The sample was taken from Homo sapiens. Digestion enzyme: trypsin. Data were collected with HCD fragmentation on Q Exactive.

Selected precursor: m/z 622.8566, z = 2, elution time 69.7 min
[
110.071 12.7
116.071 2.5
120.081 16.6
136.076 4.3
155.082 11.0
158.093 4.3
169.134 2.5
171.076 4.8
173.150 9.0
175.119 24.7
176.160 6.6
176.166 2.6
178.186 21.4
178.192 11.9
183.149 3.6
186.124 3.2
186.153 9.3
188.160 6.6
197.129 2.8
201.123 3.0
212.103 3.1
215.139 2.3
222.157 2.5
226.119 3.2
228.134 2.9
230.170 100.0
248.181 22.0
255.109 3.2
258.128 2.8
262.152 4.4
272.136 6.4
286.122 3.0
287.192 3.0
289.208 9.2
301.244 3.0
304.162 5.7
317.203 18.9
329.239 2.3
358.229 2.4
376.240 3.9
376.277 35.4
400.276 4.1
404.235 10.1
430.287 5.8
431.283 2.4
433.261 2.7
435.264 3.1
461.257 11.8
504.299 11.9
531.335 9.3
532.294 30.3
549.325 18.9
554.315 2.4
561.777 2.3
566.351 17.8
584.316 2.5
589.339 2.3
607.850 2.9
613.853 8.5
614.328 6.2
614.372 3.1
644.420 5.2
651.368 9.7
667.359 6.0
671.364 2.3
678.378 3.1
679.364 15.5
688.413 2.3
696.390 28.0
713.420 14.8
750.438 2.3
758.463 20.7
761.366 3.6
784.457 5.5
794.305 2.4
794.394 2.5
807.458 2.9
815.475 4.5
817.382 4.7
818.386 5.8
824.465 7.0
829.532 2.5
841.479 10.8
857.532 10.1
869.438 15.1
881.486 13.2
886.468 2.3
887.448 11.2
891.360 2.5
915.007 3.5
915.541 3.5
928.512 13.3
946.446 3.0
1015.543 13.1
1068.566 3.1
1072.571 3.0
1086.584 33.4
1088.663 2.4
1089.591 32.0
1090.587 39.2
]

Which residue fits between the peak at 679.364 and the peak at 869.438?
They sit 190.074 apart, and that matches tryptophan (W) with oxidation to kynurenine (residue mass 190.074).

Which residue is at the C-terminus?
Lysine, i.e. K.

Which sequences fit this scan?
[TMT6plex]-SSGAFW[Trp->Kynurenin]K[TMT6plex] - strong, 90%

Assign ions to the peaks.
230.17 -> cleaved tag, 376.28 -> y1, 532.29 -> b4, 696.39 -> y3-17, 549.33 -> y2-17, 317.20 -> b1, 566.35 -> y2, 120.08 -> Imm-F, 679.36 -> b5, 869.44 -> b6, 713.42 -> y3, 928.51 -> y6, 504.30 -> a4, 461.26 -> b3, 841.48 -> y5, 404.24 -> b2, 651.37 -> a5, 289.21 -> a1, 613.85 -> prec-18^2, 784.46 -> y4, 376.24 -> a2, 433.26 -> a3

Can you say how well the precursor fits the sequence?
Using the theoretical m/z of 622.8556, one obtains an error of +1.6 ppm.